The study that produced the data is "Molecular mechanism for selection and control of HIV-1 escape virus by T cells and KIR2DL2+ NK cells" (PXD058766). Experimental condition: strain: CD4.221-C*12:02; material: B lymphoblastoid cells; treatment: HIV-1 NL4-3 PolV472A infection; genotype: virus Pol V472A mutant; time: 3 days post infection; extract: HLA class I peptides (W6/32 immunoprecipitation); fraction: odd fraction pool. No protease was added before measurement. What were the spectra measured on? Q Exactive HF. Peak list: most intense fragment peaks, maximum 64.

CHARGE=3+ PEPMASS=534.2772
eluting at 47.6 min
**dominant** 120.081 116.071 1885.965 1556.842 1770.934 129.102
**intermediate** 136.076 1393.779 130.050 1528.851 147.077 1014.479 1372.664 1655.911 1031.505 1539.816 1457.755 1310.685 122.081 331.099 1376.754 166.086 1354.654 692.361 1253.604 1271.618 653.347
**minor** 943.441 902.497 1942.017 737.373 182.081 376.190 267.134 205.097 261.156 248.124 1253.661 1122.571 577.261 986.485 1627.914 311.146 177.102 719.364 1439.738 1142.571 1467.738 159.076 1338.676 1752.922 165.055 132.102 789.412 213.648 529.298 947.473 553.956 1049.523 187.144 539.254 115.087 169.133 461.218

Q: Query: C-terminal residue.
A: Proline (P).

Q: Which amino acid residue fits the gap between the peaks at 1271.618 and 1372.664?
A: The gap amounts to 101.046; the matching residue is threonine (T) at residue mass 101.048.

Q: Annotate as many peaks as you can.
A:
* 116.071 = y1
* 120.081 = imm F
* 136.076 = imm Y
* 177.102 = a2
* 205.097 = b2
* 943.441 = b8
* 986.485 = a9
* 1014.479 = b9
* 1142.571 = b10
* 1253.604 = b11-H2O
* 1271.618 = b11
* 1354.654 = b12-H2O
* 1372.664 = b12
* 1467.738 = b13-H2O

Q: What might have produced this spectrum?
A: FGFYRSGQAKETIP (prob. 99%)
Likely interfering peptide: RPGRGEPRFIAVGYVDDTQ, charge 4, m/z 534.03; its peaks: y1 147.077, y2 248.124, b6 653.347, b13 1393.779, b14 1556.842, b15 1655.911, b16 1770.934, b17 1885.965